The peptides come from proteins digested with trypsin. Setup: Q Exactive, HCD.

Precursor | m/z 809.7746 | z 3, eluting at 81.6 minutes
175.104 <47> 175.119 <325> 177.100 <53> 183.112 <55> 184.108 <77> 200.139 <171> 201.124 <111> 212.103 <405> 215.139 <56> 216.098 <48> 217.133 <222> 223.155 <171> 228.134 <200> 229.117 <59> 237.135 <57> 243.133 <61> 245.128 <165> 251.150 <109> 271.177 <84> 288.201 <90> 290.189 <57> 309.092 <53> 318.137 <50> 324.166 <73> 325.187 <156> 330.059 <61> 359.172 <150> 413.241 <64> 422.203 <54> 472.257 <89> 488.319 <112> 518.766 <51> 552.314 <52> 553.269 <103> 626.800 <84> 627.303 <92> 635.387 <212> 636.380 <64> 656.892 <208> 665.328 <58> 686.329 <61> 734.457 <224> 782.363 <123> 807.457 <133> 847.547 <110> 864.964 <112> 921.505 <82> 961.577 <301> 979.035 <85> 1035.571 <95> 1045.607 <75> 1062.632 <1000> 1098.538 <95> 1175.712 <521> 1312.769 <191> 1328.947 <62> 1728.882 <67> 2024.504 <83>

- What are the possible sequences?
  FPNLNLDN(deam)SVHITNLVFSILR (95%)

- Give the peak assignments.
  y9 1062.632, y10 1175.712, PN internal 212.103, y1 175.119, y8 961.577, y6 734.457, a2 217.133, y5 635.387, y11 2+ 656.892, NL internal 228.134, y11 1312.769, NL-CO internal 200.139, HI-CO internal 223.155, b2 245.128, PNL internal 325.187, b3 359.172, y14 2+ 807.457, b14-NH3 2+ 782.363, y15 2+ 864.964, y4 488.319, SI internal 201.124, y7 847.547, HI internal 251.150, b11 2+ 13C 627.303, y2 288.201, b4 472.257, b11 2+ 626.800, y2-NH3 271.177, y16 2+ 921.505, PN-CO internal 184.108, y9-NH3 1045.607, SVH internal 324.166, LD internal 229.117, VH internal 237.135, IT internal 215.139, SI-H2O internal 183.112, PNLNL internal 552.314, TN internal 216.098

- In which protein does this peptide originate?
  Pyrimidine/purine nucleotide 5'-monophosphate nucleosidase (ppnN, P0ADS0), residues 117 to 137.

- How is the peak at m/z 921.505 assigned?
  At m/z 921.505: y16 2+, corresponding to the last 16 residues (LDNSVHITNLVFSILR), charge 2+.

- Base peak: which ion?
  m/z 1062.632 corresponds to y9, i.e. the last 9 residues (TNLVFSILR), charge 1+.